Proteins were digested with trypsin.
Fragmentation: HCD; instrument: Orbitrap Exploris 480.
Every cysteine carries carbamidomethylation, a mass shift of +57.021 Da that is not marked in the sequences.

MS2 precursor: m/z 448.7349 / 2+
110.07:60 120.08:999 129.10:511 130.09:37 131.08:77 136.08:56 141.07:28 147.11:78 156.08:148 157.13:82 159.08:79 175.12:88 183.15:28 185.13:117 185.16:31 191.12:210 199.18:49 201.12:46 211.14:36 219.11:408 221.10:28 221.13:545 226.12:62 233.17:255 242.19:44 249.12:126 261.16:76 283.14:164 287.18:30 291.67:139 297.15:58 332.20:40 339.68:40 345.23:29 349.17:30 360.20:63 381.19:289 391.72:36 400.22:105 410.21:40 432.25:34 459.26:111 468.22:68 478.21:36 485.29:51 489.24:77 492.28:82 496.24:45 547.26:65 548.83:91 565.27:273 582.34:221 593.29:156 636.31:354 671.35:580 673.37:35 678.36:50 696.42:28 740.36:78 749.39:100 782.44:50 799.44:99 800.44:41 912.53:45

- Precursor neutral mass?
  In daltons, 895.455, from (m/z − 1.00728) × 2.

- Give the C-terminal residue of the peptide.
  H = histidine.

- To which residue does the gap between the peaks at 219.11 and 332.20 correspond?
  They sit 113.09 apart, and that matches leucine or isoleucine (L/I) (residue mass 113.08).

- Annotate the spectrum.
  156.08 [y1 +H], 381.19 [y3 +PQ], 468.22 [y4 +S], 565.27 [y5 +P], 283.14 [y5(2+)], 678.36 [y6 +L], 339.68 [y6(2+)], 749.39 [y7 +A], 219.11 [b2 +FA], 332.20 [b3 +L], 547.26 [y5-18], 191.12 [a2], 410.21 [internal-PSPQ], 110.07 [imm(H)], 120.08 [imm(F)]

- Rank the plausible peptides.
  FALPSPQH (0.99)